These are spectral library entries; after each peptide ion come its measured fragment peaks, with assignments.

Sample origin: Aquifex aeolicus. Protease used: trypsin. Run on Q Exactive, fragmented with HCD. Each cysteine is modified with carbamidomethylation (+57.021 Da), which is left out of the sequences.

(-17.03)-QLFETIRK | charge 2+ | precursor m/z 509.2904
890.47: 9
889.48: 14
793.45: 24 y(6)
725.35: 9
707.40: 8
697.35: 9 b(6)-H2O
657.37: 8
646.39: 78 y(5)
628.38: 13 y(5)-H2O
608.34: 13
584.27: 10 b(5)-H2O
527.80: 8
517.34: 100 y(4)
500.79: 7
500.28: 9 precursor-H2O++
422.99: 8
420.99: 8
416.30: 22 y(3)
402.74: 9
397.23: 41 y(6)++
391.20: 7
389.25: 8
388.23: 13 y(6)-H2O++
372.19: 19 b(3)
371.24: 8 int(TIR)
344.20: 9 a(3)
333.11: 7
323.70: 15 y(5)++
314.69: 15 y(5)-H2O++
303.21: 16 y(2)
278.16: 23
277.15: 16
277.12: 32 int(FE)
262.16: 7
250.16: 22
249.16: 16
249.12: 20 int(FE-CO)
233.16: 13
231.17: 11
229.12: 19
225.12: 12 b(2)
215.14: 11 int(TI)
201.12: 15
197.13: 35 a(2)
196.09: 6
187.14: 11 int(TI-CO)
187.09: 6
185.16: 16
183.11: 12
175.12: 20
173.13: 12
169.30: 6
169.13: 12
169.06: 7
159.09: 14
Reliability: very strong

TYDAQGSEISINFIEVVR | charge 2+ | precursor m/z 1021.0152
2087.91: 20
2086.92: 14
1632.82: 13
1604.70: 13
1603.69: 11
1590.83: 22 y(14)
1519.74: 23
1489.65: 22
1488.65: 11
1462.79: 100 y(13)
1405.74: 41
1376.57: 34
1375.57: 26
1321.65: 14
1320.68: 28
1318.74: 24 y(11)
1281.57: 70
1281.07: 11
1273.07: 12
1258.61: 35
1249.62: 14
1233.04: 13
1201.59: 12
1189.69: 52 y(10)
1159.52: 28
1108.98: 13
1108.65: 14
1099.97: 13
1076.61: 98 y(9)
1059.45: 15
1044.46: 86
1043.96: 49
1012.53: 13
998.46: 11
989.58: 24 y(8)
947.38: 22
946.36: 32
876.49: 42 y(7)
854.71: 11
852.35: 12 b(8)
848.71: 11
786.33: 15
762.46: 11 y(6)
615.38: 13 y(5)
599.27: 17
521.21: 12
502.30: 24 y(4)
475.22: 22
451.18: 14 b(4)
392.17: 14
385.17: 11
380.14: 48 b(3)
373.25: 17 y(3)
352.15: 36 a(3)
346.18: 13
334.14: 62
283.14: 18
274.19: 11 y(2)
265.12: 30 b(2)
245.13: 34
237.12: 50 a(2)
217.13: 29
189.09: 16
175.12: 25 y(1)
Reliability: very strong